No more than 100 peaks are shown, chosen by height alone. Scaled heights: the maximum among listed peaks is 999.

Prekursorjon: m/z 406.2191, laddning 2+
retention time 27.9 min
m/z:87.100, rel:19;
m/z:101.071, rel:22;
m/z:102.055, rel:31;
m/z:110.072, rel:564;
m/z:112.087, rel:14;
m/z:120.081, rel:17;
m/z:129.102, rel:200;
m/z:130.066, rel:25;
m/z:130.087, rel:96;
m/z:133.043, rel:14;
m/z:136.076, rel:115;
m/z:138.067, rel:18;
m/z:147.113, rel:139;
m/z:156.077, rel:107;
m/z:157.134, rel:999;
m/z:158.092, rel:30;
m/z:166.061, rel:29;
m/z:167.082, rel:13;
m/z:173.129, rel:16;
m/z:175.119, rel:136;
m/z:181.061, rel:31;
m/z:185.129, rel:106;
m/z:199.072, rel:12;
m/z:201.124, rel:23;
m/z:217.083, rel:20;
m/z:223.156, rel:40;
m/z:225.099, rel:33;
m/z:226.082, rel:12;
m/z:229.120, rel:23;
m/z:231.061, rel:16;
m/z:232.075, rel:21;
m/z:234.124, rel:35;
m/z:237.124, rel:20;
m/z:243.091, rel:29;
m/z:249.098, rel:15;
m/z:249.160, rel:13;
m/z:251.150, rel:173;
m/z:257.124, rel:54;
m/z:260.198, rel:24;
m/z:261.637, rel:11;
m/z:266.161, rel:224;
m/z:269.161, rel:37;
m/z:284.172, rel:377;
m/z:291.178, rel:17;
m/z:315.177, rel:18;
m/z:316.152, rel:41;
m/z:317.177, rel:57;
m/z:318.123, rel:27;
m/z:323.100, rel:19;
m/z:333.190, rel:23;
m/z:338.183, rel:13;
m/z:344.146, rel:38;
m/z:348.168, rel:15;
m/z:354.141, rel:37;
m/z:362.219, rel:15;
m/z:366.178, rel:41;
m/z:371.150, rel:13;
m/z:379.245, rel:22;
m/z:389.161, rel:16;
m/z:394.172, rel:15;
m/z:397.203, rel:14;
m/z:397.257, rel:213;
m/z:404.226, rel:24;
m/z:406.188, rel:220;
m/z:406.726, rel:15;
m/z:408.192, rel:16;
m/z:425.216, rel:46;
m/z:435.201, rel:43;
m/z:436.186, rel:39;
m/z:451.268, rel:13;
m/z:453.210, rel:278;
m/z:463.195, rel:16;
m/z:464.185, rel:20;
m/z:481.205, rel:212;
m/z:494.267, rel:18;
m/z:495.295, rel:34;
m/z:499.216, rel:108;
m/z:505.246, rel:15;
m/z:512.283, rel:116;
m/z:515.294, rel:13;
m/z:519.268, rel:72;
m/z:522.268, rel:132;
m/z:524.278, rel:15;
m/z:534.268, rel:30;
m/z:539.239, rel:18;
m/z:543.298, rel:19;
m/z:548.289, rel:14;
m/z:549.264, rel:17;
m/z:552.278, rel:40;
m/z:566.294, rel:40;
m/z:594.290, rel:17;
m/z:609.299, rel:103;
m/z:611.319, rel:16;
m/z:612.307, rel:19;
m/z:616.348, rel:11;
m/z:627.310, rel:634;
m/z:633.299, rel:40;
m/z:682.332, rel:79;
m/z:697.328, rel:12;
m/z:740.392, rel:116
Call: AIDDLHK
Posterior probability: 99%
Mods: none; Calculated monoisotopic mass: 810.4236 Da; Precursor error: +0.1 ppm; Protein: Uncharacterized protein (g.19902, A0A1B6FVL1); Location: 168-174; Observed mass: 810.424 Da; Stretches of unproven order: none
Annotated peaks:
y1: 147.113
y2: 284.172
y3: 397.257
y4: 512.283
y5: 627.310
y6: 740.392
b2: 185.129
y1-H2O: 129.102
y1-NH3: 130.087
y2-H2O: 266.161
y3-H2O: 379.245
y5-H2O: 609.299
a2: 157.134
int. ID-CO: 201.124
int. LH-CO: 223.156
int. ID: 229.120
int. DD: 231.061
int. LH: 251.150
int. IDD: 344.146
int. DLH: 366.178
int. DDLH: 481.205
imm. H: 110.072

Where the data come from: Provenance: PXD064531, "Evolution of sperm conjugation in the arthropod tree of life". Proteins were subjected to digestion with trypsin. The measurements were made on Orbitrap Fusion Lumos.